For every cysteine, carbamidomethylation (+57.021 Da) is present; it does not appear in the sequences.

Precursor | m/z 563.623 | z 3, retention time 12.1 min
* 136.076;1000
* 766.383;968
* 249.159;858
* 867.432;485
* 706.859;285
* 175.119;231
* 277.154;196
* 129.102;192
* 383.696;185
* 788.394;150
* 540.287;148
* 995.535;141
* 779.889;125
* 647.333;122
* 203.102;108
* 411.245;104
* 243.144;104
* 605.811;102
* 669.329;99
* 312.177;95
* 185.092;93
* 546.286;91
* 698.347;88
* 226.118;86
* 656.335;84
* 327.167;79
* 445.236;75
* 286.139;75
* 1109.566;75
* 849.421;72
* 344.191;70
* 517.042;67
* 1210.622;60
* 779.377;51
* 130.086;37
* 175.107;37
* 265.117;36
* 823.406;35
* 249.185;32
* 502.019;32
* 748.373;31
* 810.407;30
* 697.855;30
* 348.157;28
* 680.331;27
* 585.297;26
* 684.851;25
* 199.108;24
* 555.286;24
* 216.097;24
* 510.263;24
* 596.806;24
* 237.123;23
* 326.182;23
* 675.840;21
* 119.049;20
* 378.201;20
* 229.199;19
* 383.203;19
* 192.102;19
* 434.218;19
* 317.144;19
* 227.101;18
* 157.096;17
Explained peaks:
m/z 175.119: y1
m/z 312.177: y2
m/z 411.245: y3
m/z 540.287: y4
m/z 669.329: y5
m/z 766.383: y6
m/z 383.696: y6++
m/z 867.432: y7
m/z 434.218: y7++
m/z 995.535: y8
m/z 1109.566: y9
m/z 555.286: y9++
m/z 1210.622: y10
m/z 605.811: y10++
m/z 656.335: y11++
m/z 706.859: y12++
m/z 788.394: y13++
m/z 277.154: b2
m/z 378.201: b3
m/z 748.373: y6-H2O
m/z 849.421: y7-H2O
m/z 546.286: y9-H2O++
m/z 596.806: y10-H2O++
m/z 647.333: y11-H2O++
m/z 697.855: y12-H2O++
m/z 698.347: y12-NH3++
m/z 779.377: y13-H2O++
m/z 249.159: a2
m/z 175.107: int(TT-CO)
m/z 185.092: int(TT-H2O)
m/z 199.108: int(TP)
m/z 203.102: int(TT)
m/z 216.097: int(TN)
m/z 227.101: int(PE)
m/z 237.123: int(YT-CO)
m/z 243.144: int(NK)
m/z 265.117: int(YT)
m/z 317.144: int(TTN)
m/z 326.182: int(TNK-H2O)
m/z 344.191: int(TNK)
m/z 445.236: int(TTNK)
m/z 136.076: imm(Y)
Match: IYTTTNKTPEEVHR 99%
Modified residues: none | Chemical formula: C73H117N21O25 | Calculated monoisotopic mass: 1687.8529 Da | Bond coverage: 13 of 13 | Protein match: DUF885 domain-containing protein (CCNA_03148, A0A0H3CAV8)

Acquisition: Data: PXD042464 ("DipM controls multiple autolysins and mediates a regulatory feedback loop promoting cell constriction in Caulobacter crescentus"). organism=Caulobacter vibrioides. Recorded for this sample: strain: NA1000 derivative; material: cells; extract: anti-FLAG co-immunoprecipitation after formaldehyde crosslinking. Enzymatic digestion was performed using trypsin. Instrument: Q Exactive Plus (fragmentation by HCD).